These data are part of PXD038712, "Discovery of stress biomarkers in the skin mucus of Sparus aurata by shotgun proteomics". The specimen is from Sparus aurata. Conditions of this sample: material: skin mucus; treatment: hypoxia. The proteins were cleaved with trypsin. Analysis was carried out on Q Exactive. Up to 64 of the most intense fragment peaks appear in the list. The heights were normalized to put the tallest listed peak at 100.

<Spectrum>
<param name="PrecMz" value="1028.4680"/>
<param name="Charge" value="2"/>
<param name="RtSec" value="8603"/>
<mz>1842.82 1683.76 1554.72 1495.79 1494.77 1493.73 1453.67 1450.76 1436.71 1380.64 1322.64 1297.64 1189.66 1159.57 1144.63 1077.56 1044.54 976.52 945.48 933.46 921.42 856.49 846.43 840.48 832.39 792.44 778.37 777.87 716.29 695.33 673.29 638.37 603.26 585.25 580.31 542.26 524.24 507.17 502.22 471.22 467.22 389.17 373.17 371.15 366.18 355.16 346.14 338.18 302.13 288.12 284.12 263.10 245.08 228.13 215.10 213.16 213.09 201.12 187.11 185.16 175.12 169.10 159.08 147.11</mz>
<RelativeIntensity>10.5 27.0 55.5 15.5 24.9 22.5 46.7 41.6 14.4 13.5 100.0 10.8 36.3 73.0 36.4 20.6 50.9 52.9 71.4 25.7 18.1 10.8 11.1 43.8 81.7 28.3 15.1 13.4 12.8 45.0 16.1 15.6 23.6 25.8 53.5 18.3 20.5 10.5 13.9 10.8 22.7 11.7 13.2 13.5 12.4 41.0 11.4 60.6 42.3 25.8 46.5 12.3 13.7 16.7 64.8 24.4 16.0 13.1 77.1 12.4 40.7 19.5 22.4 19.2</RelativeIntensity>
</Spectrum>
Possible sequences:
- DVSAETMYDVLHDIEYR | 0.99
Explained intensity: 66%
Cleavages seen: 15 of 16
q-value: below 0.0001
Protein's organism: Sparus aurata
Observed mass: 2054.921 Da
Fragment assignments: 175.12 = y1; 338.18 = y2; 467.22 = y3; 580.31 = y4; 695.33 = y5; 832.39 = y6; 945.48 = y7; 1044.54 = y8; 1159.57 = y9; 1322.64 = y10; 1453.67 = y11; 1554.72 = y12; 777.87 = y12++; 1683.76 = y13; 921.42 = y15++; 215.10 = b2; 302.13 = b3; 373.17 = b4; 502.22 = b5; 603.26 = b6; 284.12 = b3-H2O; 355.16 = b4-H2O; 585.25 = b6-H2O; 716.29 = b7-H2O; 187.11 = a2; 159.08 = int SA; 185.16 = int VL-CO; 213.16 = int VL; 288.12 = int SAE; 366.18 = int LHD; 389.17 = int SAET; 778.37 = y12++ M+1